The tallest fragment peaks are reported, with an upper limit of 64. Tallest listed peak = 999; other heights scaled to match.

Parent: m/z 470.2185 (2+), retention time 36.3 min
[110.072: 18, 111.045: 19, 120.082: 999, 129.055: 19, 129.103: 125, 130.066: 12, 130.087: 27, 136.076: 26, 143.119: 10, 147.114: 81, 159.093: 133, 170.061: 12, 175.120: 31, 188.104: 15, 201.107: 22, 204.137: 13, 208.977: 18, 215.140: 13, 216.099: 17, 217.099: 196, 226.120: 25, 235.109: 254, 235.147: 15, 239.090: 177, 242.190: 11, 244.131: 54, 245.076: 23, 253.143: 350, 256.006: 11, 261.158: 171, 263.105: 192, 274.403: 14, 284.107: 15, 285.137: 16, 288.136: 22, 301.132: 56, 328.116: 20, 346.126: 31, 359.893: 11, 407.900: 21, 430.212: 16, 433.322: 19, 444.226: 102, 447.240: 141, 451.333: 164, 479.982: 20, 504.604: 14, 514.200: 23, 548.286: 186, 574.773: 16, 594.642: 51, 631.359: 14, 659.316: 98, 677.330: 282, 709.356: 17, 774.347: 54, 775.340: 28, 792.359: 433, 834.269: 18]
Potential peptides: {"FDETWNK": "99%"}
Formula: C43H58N10O14
Error: +9.6 ppm
Neutral mass: 938.422 Da
Order not fixed by the main ion series: none
Fragment matches:
immonium F 120.08
y6+ 792.36
y5+ 677.33
a2+ 235.11
b2+ 263.11
y4+ 548.29
y2+ 261.16
y3+ 447.24
immonium W 159.09
y1-H2O+ 129.10
y5-H2O+ 659.32
y1+ 147.11
int. WN 301.13
y2-NH3+ 244.13
y6-H2O+ 774.35
int. DET 346.13
y1-NH3+ 130.09
int. DE 245.08
int. TW 288.14
int. DET-H2O 328.12
y3-NH3+ 430.21

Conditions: Origin (species): Homo sapiens. Frag. method: HCD.